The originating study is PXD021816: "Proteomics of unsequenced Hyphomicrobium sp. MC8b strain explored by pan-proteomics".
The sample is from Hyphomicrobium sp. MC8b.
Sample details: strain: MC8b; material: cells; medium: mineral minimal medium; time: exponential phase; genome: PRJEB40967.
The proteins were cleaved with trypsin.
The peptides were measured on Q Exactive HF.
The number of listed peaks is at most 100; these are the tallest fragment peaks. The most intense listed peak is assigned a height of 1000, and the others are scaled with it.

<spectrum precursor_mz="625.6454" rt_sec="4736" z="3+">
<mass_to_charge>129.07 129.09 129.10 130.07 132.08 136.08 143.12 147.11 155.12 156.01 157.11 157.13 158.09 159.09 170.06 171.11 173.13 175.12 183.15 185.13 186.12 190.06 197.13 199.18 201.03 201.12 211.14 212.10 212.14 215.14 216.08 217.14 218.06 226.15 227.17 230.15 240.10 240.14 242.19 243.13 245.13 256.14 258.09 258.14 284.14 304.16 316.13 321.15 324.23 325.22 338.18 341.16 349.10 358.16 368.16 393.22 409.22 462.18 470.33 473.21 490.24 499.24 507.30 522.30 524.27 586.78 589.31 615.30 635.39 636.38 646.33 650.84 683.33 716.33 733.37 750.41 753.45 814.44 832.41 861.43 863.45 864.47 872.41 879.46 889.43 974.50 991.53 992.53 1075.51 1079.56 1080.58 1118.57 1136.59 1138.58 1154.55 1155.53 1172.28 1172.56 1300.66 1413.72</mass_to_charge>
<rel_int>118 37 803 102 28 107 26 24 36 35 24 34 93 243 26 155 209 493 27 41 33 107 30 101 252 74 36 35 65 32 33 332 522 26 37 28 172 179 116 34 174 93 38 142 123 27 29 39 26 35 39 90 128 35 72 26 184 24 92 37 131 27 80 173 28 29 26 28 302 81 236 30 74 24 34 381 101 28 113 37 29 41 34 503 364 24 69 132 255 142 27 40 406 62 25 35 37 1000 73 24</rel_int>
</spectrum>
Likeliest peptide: GC(+57.02)MIIKPWGWGVWER
Conf.: 99%
Mods: carbamidomethylation on C2
Calculated mass: 1873.9120 Da
Mass error: +1.3 ppm
Matched intensity: 37%
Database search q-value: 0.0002
Peaks accounted for:
1172.56,y9
218.06,b2
175.12,y1
889.43,y7
1075.51,y8
159.09,immonium W
646.33,y5
490.24,y3
349.10,b3
832.41,y6
190.06,a2
158.09,y1-17
341.16,internal-PWG
683.33,internal-PWGWGV
1300.66,y10
473.21,y3-17
1155.53,y9-17
872.41,y7-17
650.84,y10(2+)
586.78,y9(2+)
615.30,b10(2+)
304.16,y2
589.31,y4
1154.55,y9-18
462.18,b4
1413.72,y11
157.11,y1-18
Further peaks fit a co-eluting peptide: IGSIEDLIAYR (2+, m/z 625.34): b2 171.11, b3 258.14, y2 338.18, y3 409.22, y4 522.30, y5 635.39, y7 879.46, y8 992.53, y10 1136.59